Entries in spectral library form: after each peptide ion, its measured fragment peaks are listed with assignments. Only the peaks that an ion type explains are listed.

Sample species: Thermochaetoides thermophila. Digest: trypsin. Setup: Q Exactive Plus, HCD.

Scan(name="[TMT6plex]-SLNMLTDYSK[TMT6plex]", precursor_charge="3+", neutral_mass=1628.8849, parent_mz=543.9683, mz=[104.05,136.08,189.09,215.14,217.08,230.17,251.10,313.69,317.20,376.27,430.28,463.31,516.33,608.36,626.37,647.37,675.37,723.38,741.40,760.46,788.45,824.43,842.44,889.50,986.52,1004.53], I=[15.9,31.2,3.3,2.7,5.4,14.2,8.9,2.3,3.0,35.7,7.6,74.8,4.5,2.5,45.3,20.5,100.0,2.3,34.6,4.3,21.0,6.5,38.5,3.6,2.0,26.0], ion=["M immonium","Y immonium","TD-CO internal","LT internal","TD internal","tag ion","YS internal","y3^2","b1","y1","b2","y2","a3","y3-H2O","y3","a4","b4","y4-H2O","y4","a5","b5","y5-H2O","y5","b6","b7-H2O","b7"])
Confidence: 0.99